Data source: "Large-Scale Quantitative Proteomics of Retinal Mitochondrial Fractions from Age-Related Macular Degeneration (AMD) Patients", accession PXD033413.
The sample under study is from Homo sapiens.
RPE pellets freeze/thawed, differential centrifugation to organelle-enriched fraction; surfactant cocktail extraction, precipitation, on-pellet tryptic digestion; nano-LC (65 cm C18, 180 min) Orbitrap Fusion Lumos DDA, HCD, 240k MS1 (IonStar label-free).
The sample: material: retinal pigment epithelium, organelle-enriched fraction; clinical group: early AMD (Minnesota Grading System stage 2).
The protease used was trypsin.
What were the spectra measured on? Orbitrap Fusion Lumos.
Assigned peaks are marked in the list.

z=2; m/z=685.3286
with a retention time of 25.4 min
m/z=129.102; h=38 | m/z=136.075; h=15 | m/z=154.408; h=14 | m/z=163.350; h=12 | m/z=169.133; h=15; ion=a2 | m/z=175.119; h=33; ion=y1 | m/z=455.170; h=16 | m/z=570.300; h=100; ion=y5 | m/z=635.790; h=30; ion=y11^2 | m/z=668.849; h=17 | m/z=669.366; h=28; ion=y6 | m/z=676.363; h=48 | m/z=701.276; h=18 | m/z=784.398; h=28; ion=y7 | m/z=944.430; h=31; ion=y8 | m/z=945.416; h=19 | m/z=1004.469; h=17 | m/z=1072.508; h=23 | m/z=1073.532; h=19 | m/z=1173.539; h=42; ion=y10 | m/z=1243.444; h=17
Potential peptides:
1) VPTQC[+57.0215]DVPPNSR 0.99
Calculated monoisotopic mass: 1368.6456 Da; Error: -2.2 ppm; Bond coverage: 7 of 11; Neutral mass: 1368.643 Da; Specificity: one end was not made by the enzyme; Residues the ladder does not order: T3-Q4, P8-S11